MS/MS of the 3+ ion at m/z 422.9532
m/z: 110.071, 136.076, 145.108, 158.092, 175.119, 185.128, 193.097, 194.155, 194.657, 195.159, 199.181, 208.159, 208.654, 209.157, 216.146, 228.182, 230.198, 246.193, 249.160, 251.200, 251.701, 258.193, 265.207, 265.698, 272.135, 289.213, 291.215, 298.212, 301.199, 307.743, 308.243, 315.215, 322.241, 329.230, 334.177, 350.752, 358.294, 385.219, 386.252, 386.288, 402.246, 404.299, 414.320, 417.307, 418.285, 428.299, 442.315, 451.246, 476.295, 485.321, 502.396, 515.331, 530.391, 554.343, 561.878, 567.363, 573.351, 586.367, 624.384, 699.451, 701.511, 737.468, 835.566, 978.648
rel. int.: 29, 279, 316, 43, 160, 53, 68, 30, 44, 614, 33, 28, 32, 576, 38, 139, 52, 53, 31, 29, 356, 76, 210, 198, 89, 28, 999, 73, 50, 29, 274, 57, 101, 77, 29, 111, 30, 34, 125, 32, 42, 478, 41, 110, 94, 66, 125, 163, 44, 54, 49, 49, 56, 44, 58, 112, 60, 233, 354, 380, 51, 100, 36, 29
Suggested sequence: (itraq4)-K(itraq4)ILGYIK(itraq4), 50% or (itraq4)-K(itraq4)LLGYLK(itraq4), 50%
I/L variants: identical fragment masses.
Fragment ions for the leading candidate: 291.215 y1 | 209.157 b1 2+ | 404.299 y2 | 624.384 y4 | 145.108 cleaved tag | 136.076 Imm-Y | 265.698 b2 2+ | 567.363 y3 | 350.752 b4 2+ | 417.307 b1 | 322.241 b3 2+ | 737.468 y5 | 530.391 b2 | 502.396 a2 | 386.288 y2-H2O | 334.177 int(LGY)

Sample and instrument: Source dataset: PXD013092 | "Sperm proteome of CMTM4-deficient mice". The biological source of the sample is Mus musculus. Conditions of this sample: material: sperm; itraq mix: Cmtm4 knockout and wild type. Proteolysis: trypsin. The measurements were made on Q Exactive.